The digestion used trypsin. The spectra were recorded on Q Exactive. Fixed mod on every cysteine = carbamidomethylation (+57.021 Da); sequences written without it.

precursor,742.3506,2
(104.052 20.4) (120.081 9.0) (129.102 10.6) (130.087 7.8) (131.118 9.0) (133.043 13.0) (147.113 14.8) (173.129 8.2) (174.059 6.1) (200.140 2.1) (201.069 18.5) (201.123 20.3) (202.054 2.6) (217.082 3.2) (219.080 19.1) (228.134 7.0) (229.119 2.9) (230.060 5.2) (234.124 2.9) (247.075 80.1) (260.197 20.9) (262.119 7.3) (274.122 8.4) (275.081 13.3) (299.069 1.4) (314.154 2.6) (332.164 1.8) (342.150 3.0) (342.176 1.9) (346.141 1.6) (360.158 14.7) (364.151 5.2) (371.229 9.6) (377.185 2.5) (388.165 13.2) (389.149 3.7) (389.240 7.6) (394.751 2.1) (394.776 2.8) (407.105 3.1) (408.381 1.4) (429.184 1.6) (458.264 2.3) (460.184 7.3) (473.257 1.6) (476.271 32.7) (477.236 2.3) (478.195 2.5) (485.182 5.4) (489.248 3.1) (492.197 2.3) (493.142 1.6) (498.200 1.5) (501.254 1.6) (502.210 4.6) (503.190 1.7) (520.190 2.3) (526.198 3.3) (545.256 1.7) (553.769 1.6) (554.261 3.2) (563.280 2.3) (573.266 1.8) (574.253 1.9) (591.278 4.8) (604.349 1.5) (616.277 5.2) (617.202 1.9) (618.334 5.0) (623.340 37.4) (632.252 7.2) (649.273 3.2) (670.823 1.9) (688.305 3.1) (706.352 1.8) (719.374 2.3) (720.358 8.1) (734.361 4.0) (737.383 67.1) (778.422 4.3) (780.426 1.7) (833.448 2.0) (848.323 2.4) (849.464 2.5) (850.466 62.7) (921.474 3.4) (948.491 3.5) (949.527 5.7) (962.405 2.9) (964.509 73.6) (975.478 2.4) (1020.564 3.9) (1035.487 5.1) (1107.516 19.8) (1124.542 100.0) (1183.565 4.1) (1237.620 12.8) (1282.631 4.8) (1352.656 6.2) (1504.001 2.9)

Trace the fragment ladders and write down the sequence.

The precursor ion (m/z 742.3506, charge 2+) has a neutral mass of 1482.687 Da.

y ladder from the C-terminus, baseline water + proton = 19.018:
y1 147.113: +128.095 = K
y2 260.197: +113.084 = L/I
y3 389.240: +129.043 = E
y4 476.271: +87.031 = S
y5 623.340: +147.069 = F
y6 737.383: +114.043 = N
y7 850.466: +113.083 = L/I
y8 964.509: +114.043 = N
y9 1124.542: +160.033 = C(+57.02)
y10 1237.620: +113.078 = L/I
y11 1352.656: +115.036 = D
Step from the last y ion to MH+: 131.04 = M

b series, read from the N-terminus, beginning at a proton (1.007):
b2 247.075: +246.068 = a gap (could be D + M, in either order)
b3 360.158: +113.083 = L/I
b4 520.190: +160.032 = C(+57.02)

The matched peptide reads MDICNLNFSELK and has a calculated mass of 1482.685 Da. Caveat: nothing in these steps tells L from I.

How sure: 99%
Interpreted peaks: 104.052 = immonium M, 120.081 = immonium F, 129.102 = y1-H2O, 130.087 = y1-NH3, 133.043 = immonium C(cam), 147.113 = y1, 200.140 = int NL-CO, 201.123 = int DI-CO, 217.082 = int SE, 219.080 = a2, 228.134 = int NL, 229.119 = int DI, 234.124 = int NF-CO, 247.075 = b2, 260.197 = y2, 262.119 = int NF, 274.122 = int IC, 275.081 = int CN, 332.164 = a3, 342.150 = b3-H2O, 342.176 = int NLN, 346.141 = int FSE-H2O, 360.158 = b3, 364.151 = int FSE, 371.229 = y3-H2O, 388.165 = int ICN, 389.149 = int DIC, 389.240 = y3, 458.264 = y4-H2O, 476.271 = y4, 477.236 = int FSEL, 478.195 = int NFSE, 489.248 = int NLNF, 492.197 = a4, 502.210 = int CNLN, 503.190 = int DICN, 520.190 = b4, 553.769 = y9-H2O++, 554.261 = y9-NH3++, 617.202 = b5-NH3, 623.340 = y5, 719.374 = y6-H2O, 720.358 = y6-NH3, 737.383 = y6, 833.448 = y7-NH3, 850.466 = y7, 964.509 = y8, 1107.516 = y9-NH3, 1124.542 = y9, 1237.620 = y10, 1352.656 = y11